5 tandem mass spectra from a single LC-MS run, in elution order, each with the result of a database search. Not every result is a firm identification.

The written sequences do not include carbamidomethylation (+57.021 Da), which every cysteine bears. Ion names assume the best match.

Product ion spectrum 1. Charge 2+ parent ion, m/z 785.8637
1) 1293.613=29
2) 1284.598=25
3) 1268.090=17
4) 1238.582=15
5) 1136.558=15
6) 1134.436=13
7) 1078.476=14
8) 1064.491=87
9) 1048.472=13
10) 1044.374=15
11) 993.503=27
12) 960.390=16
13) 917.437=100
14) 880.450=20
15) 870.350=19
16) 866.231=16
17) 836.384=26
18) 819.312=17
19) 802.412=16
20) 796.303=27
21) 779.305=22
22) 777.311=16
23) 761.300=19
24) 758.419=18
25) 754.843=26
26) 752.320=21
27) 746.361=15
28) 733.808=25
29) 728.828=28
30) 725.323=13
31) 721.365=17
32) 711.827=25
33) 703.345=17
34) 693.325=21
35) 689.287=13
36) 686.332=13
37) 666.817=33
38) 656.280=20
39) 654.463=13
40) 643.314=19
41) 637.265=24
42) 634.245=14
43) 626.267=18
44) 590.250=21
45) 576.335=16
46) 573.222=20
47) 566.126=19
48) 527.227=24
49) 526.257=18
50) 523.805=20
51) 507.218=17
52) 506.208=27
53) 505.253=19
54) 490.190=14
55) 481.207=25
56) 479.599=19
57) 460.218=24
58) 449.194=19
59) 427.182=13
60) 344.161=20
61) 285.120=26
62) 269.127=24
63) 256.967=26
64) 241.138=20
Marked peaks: 590.250: y5, 703.345: y6 +L, 802.412: y7 +V, 917.437: y8 +N(deam), 1064.491: y9 +F, 1284.598: y11 +GY, 693.325: y12^2+ +T, 728.828: y13^2+ +A, 344.161: b4, 507.218: b5 +Y, 573.222: y5-NH3, 269.127: b3-H2O, 490.190: b5-NH3, 637.265: b6-NH3, 1078.476: b10-NH3
Ranked matches: {"NATGYFN(deam)VLNDEGR": "99%"}

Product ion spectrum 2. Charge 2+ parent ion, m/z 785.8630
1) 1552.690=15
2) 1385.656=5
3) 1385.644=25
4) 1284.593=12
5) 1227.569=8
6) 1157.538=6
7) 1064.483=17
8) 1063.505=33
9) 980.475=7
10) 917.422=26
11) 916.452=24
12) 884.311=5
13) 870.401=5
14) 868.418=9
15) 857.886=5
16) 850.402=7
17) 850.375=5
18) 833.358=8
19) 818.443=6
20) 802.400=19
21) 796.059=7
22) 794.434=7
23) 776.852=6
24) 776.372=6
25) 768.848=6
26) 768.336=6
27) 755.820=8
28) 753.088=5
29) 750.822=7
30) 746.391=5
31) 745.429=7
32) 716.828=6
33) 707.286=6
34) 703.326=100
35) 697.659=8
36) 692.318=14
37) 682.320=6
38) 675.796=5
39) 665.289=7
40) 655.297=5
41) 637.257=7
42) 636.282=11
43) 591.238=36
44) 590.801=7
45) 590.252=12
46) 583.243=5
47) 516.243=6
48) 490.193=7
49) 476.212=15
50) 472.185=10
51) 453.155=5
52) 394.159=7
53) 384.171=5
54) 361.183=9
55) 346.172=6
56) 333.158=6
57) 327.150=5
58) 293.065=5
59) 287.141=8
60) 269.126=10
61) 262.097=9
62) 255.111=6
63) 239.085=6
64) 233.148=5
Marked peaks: 361.183: y3 +EGR, 476.212: y4 +D, 590.252: y5 +N, 703.326: y6 +L, 802.400: y7 +V, 917.422: y8 +N(deam), 1064.483: y9 +F, 1227.569: y10 +Y, 1284.593: y11 +G, 1385.644: y12 +T, 269.126: b3-H2O, 490.193: b5-NH3, 636.282: b6-H2O, 637.257: b6-NH3, 850.375: b8-H2O, 776.852: prec-H2O^2+
Ranked matches: {"NATGYFN(deam)VLNDEGR": "50%", "NATGYFNVLNDEGR selected as M+1": "20%", "NATGYFNVLN(deam)DEGR": "5%"}

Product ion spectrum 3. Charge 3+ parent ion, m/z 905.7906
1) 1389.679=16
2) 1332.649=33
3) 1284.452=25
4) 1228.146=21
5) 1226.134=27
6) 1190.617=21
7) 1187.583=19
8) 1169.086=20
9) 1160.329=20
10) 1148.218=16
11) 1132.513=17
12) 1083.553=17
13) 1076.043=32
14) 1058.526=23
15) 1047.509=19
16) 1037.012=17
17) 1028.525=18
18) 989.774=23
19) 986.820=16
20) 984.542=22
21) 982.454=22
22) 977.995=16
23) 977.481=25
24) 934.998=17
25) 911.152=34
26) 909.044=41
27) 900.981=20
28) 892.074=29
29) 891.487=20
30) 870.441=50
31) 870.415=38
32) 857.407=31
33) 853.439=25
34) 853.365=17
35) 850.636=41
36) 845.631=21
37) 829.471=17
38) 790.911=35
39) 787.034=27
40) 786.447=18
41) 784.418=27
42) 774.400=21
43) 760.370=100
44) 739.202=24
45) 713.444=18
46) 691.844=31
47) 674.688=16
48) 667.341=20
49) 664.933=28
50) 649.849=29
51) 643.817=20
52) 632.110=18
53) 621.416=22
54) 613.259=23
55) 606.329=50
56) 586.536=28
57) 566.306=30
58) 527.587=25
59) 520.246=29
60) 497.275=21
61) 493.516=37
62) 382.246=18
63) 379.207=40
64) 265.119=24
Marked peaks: 379.207: y3 +TMK, 606.329: y6 +AGV, 870.441: y8 +TY, 1332.649: y12, 1389.679: y13 +G, 977.481: y18^2+, 265.119: b2 +TY, 1083.553: b10, 857.407: b16-NH3^2+
Ranked matches: {"TYNGKPVPPELQGADYITYAGVTMK selected as M+2": "45%", "TYNGKPVPPELQ(deam)GADYITYAGVTMK selected as M+1": "25%", "TYN(deam)GKPVPPELQGADYITYAGVTMK selected as M+1": "10%"}
Deamidation and a 13C precursor both add about 1 Da.

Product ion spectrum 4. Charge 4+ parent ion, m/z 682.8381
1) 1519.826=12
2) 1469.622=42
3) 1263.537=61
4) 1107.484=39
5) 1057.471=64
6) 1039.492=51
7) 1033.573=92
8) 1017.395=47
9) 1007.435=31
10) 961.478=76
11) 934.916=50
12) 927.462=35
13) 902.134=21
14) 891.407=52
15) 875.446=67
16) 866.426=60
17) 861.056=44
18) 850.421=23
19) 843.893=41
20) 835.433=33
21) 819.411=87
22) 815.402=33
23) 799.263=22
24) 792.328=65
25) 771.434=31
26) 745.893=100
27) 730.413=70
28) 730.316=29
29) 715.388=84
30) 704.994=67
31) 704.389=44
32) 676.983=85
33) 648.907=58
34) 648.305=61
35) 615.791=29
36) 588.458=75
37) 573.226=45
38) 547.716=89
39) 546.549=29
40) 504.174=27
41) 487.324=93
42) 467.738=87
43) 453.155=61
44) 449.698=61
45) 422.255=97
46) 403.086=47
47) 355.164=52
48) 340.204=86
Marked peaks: 487.324: y4, 730.413: y6 +DQ, 422.255: y7^2+ +L, 745.893: y13^2+, 819.411: y14^2+ +M(ox), 866.426: y22^3+, 1057.471: b18^2+, 815.402: b7-H2O, 934.916: b16-NH3^2+
Ranked matches: {"MKELLSMEEM(ox)N(deam)TKDTSLDQLLNK": "30%", "MKELLSM(ox)EEMN(deam)TKDTSLDQLLNK": "5%"}
The fragments leave the site open.

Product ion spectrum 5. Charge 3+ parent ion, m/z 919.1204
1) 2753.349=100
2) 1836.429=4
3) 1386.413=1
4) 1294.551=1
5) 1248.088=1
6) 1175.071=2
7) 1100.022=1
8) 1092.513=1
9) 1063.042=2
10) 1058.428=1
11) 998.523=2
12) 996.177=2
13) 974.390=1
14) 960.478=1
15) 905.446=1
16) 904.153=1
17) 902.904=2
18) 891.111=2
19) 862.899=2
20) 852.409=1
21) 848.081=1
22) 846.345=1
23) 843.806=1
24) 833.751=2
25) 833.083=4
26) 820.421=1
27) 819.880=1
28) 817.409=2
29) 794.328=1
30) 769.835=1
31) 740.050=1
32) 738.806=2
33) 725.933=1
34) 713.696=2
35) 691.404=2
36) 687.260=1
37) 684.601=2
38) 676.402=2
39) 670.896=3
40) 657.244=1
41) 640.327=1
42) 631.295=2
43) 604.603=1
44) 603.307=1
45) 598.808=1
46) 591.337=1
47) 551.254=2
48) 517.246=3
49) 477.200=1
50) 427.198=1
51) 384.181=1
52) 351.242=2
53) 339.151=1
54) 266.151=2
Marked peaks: 517.246: b4, 631.295: b5 +N, 1248.088: b22^2+, 1175.071: y21-H2O^2+
Ranked matches: {"VCKENESDAAIEEVLDAHLEELIK selected as M+1": "50%", "VCKEN(deam)ESDAAIEEVLDAHLEELIK": "10%"}
Deamidation and a 13C precursor both add about 1 Da.

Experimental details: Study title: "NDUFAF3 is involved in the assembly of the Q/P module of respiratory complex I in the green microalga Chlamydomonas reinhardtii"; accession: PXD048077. The sample under study is from Chlamydomonas reinhardtii. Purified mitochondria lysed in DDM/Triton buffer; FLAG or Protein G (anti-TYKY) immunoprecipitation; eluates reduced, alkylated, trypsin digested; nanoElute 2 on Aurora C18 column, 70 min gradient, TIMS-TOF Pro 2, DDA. Sample conditions: material: purified mitochondria; extract: immunoprecipitation eluate. Proteolysis: trypsin. MS used: Q Exactive.